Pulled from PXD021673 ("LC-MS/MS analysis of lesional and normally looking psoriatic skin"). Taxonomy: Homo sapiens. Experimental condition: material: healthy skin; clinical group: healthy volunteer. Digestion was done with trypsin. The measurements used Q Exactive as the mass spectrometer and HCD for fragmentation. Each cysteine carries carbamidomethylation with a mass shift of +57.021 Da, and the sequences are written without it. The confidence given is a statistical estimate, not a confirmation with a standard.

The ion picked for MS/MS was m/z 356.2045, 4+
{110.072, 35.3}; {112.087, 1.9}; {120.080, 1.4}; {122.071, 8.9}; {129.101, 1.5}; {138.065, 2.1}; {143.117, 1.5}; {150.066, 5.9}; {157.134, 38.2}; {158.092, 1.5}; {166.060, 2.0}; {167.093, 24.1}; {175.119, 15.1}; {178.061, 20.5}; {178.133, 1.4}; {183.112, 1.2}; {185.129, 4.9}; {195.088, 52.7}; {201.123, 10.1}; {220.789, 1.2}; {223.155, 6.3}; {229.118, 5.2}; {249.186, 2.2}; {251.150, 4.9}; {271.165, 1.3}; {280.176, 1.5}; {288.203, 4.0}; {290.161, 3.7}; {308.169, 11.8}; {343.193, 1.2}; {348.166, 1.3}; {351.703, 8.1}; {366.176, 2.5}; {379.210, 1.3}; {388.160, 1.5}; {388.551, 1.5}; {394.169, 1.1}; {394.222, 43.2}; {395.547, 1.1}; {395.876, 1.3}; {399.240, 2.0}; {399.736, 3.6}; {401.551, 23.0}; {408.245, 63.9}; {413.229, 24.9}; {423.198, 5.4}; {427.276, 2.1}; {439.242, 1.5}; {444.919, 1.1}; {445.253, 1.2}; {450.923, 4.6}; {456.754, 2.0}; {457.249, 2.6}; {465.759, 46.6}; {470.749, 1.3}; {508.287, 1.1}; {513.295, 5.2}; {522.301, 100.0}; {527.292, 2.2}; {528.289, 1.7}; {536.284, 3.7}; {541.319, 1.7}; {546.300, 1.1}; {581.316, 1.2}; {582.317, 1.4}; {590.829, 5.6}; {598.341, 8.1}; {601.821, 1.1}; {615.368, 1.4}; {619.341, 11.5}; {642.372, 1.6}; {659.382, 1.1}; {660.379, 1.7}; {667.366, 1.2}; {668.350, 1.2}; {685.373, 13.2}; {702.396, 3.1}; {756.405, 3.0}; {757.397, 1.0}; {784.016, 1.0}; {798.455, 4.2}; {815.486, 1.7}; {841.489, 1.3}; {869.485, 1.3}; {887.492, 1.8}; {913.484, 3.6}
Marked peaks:
175.12	y1 +R
288.20	y2 +L
615.37	y5 +GNR
702.40	y6 +S
351.70	y6 2+
815.49	y7 +L
408.25	y7 2+
465.76	y8 2+ +D
522.30	y9 2+ +L
590.83	y10 2+ +H
394.22	y10 3+
619.34	y11 2+ +G
413.23	y11 3+
450.92	y12 3+ +L
185.13	b2 +AL
379.21	b4 +GH
158.09	y1-NH3
427.28	y3-NH3
541.32	y4-NH3
271.17	y4-NH3 2+
598.34	y5-NH3
685.37	y6-NH3
343.19	y6-NH3 2+
798.46	y7-NH3
399.24	y7-H2O 2+
399.74	y7-NH3 2+
913.48	y8-NH3
456.75	y8-H2O 2+
457.25	y8-NH3 2+
513.30	y9-H2O 2+
582.32	y10-NH3 2+
667.37	y12-NH3 2+
157.13	a2
167.09	internal GH-CO
183.11	internal LS-H2O
195.09	internal GH
201.12	internal LS
223.16	internal HL-CO
229.12	internal LD
251.15	internal HL
308.17	internal LGH
366.18	internal HLD
423.20	internal GHLD
110.07	imm(H)
112.09	imm(R-NH3)
Assignment: ALGHLDLSGNRLR (confidence 99%)
Chemical formula: C60H104N22O18 | Calculated monoisotopic mass: 1420.7899 Da | Share of listed intensity explained: 84% | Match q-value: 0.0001 | From protein: Leucine-rich alpha-2-glycoprotein (LRG1, P02750) | Species: Homo sapiens | Measured neutral mass: 1420.789 Da | Residues whose order the peaks leave open: G9-R11